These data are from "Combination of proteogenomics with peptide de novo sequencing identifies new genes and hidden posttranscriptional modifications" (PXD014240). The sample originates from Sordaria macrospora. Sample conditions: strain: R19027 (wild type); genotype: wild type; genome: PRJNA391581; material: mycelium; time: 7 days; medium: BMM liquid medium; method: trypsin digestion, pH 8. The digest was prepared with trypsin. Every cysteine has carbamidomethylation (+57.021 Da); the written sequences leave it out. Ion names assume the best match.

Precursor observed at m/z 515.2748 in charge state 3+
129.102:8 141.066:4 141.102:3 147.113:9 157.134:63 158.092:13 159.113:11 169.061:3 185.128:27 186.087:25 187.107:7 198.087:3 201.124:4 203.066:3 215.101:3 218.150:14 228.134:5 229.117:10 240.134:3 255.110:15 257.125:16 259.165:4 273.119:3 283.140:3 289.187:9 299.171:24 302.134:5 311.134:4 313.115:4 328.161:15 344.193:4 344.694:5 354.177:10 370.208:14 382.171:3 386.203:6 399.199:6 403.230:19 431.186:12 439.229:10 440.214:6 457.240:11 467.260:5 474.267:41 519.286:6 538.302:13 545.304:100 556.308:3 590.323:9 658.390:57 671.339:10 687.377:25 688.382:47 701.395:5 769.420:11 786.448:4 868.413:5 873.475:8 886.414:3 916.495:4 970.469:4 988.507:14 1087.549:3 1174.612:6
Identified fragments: y1 at 147.113 | y2 at 218.150 | y3 at 289.187 | y4 at 403.230 | y5 at 474.267 | y6 at 545.304 | y7 at 658.390 | y8 at 786.448 | y9 at 873.475 | y10 at 988.507 | y12 at 1174.612 | b2 at 185.128 | b3 at 299.171 | b4 at 370.208 | b5 at 457.240 | b6 at 556.308 | b7 at 671.339 | y1-H2O at 129.102 | y2-NH3 at 201.124 | y4-NH3 at 386.203 | y8-NH3 at 769.420 | b5-H2O at 439.229 | b5-NH3 at 440.214 | b6-H2O at 538.302 | b9-H2O at 868.413 | a2 at 157.134 | int. NA-CO at 158.092 | int. SV-CO at 159.113 | int. NA at 186.087 | int. SV at 187.107 | int. DS at 203.066 | int. VD at 215.101 | int. LN at 228.134 | int. NAS-H2O at 255.110 | int. AAN at 257.125 | int. NAS at 273.119 | int. SVD at 302.134 | int. AANA at 328.161
Interpretation: ALNASVDSQLAANAAK (firm)
Modified residues: none; Formula: C64H110N20O24; Monoisotopic mass: 1542.8002 Da; Precursor mass error: +1.5 ppm; Intensity explained: 76%; Bond coverage: 14 of 15; Precursor neutral mass: 1542.803 Da